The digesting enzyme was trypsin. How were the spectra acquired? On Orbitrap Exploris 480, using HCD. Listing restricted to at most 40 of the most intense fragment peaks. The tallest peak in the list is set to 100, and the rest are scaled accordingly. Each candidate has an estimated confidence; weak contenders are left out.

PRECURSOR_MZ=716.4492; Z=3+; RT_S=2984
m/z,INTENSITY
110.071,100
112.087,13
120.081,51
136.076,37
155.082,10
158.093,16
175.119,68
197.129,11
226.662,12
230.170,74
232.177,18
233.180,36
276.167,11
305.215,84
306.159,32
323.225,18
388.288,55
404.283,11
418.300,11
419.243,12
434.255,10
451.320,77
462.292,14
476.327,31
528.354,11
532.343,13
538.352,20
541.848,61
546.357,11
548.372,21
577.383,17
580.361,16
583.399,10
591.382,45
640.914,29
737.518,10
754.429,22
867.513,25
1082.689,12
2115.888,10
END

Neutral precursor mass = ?
2146.326 Da, calculated as (m/z − 1.00728) × 3.

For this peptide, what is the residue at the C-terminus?
K (lysine).

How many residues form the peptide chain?
It contains 11 residues.

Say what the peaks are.
- 451.320: y1
- 580.361: y2
- 754.429: y4
- 867.513: y5
- 434.255: y5++
- 737.518: b1
- 476.327: b3++
- 1082.689: b4
- 541.848: b4++
- 591.382: b5++
- 640.914: b6++
- 305.215: cleaved tag

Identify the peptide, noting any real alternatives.
[TMTpro]-K[TMTpro]LTMVVLSSEK[TMTpro]
Certainty: 0.99

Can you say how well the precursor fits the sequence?
The error is +1.9 ppm, given a calculated m/z of 716.4478.

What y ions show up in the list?
y1, y2, y4 and y5.

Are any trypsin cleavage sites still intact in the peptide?
missed=1; after K1.

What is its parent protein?
THO complex subunit 2 (THOC2, Q8NI27), residues 312 to 322.